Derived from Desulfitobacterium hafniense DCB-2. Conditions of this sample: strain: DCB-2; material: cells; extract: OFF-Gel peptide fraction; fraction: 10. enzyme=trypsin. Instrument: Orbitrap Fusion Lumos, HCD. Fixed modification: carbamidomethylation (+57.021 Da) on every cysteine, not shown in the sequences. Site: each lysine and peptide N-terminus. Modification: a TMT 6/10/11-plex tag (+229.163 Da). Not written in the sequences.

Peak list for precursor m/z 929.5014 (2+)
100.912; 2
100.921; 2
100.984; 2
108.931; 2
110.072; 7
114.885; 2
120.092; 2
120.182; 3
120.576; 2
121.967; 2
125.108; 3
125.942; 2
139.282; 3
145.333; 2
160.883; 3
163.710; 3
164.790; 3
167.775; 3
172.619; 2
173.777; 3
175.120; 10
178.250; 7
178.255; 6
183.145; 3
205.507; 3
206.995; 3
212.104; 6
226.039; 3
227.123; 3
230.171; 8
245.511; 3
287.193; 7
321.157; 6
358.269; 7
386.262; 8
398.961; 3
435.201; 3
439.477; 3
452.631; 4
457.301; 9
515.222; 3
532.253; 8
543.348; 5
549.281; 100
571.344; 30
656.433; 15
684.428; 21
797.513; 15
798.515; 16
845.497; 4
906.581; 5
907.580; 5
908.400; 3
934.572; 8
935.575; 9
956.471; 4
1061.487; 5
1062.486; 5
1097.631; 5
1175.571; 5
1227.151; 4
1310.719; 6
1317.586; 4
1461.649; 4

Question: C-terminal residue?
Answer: Residue: arginine (R).

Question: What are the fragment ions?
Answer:
175.120,y1 +R
549.281,y4 +PNY
1061.487,y8
287.193,b1 +G
386.262,b2 +V
457.301,b3 +A
571.344,b4 +N
684.428,b5 +I
797.513,b6 +I
934.572,b7 +H
1097.631,b8 +Y
321.157,y2-NH3
435.201,y3-NH3
532.253,y4-NH3
358.269,a2
543.348,a4
656.433,a5
906.581,a7
212.104,int PN
110.072,Imm-H
230.171,cleaved tag
907.580,a7 M+1
935.575,b7 M+1
1062.486,y8 M+1

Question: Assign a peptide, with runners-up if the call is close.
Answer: {"GVANIIHYPDPNYR": 0.99}

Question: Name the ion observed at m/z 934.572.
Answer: m/z 934.572 is identified as b7, representing the first 7 residues (GVANIIH), charge 1+.

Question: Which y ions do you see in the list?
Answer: y1, y4 and y8.